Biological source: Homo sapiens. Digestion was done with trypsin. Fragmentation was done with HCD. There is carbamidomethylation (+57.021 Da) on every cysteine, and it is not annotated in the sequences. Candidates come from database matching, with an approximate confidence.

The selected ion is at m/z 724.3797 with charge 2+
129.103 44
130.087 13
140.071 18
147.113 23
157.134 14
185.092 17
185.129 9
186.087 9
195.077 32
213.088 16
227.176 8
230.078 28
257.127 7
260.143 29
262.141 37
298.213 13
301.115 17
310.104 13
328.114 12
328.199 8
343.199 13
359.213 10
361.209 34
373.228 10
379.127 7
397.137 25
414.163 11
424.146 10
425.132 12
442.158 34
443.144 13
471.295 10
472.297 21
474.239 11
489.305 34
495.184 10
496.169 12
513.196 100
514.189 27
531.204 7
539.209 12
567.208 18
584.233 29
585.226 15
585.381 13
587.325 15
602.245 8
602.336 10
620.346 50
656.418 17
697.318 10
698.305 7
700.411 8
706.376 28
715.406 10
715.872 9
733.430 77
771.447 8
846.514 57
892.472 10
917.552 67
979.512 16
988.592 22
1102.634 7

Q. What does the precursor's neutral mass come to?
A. Taking the proton mass 1.00728 off the m/z and then multiplying by 2 gives 1446.745 Da.

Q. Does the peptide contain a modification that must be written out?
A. Negative.

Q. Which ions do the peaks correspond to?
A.
mz,ion
147.113,y1
262.141,y2
361.209,y3
489.305,y4
620.346,y5
733.430,y6
846.514,y7
917.552,y8
988.592,y9
1102.634,y10
531.204,b5
602.245,b6
129.103,y1-H2O
130.087,y1-NH3
343.199,y3-H2O
471.295,y4-H2O
602.336,y5-H2O
213.088,b2-H2O
328.114,b3-H2O
442.158,b4-H2O
443.144,b4-NH3
513.196,b5-H2O
584.233,b6-H2O
697.318,b7-H2O
698.305,b7-NH3
715.872,precursor-NH3²⁺
157.134,int. AI-CO
185.129,int. AI
186.087,int. NA
227.176,int. II
230.078,int. DN
257.127,int. NAA
260.143,int. MK
298.213,int. AII
301.115,int. DNA
359.213,int. MKV
373.228,int. IMK
472.297,int. IMKV
474.239,int. MKVD

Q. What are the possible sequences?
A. ETDNAAIIMKVDK 99%

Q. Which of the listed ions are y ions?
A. y1, y2, y3, y4, y5, y6, y7, y8, y9 and y10.

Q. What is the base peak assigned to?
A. What appears at m/z 513.196 is b5-H2O, namely the first 5 residues (ETDNA), charge 1+ after loss of water.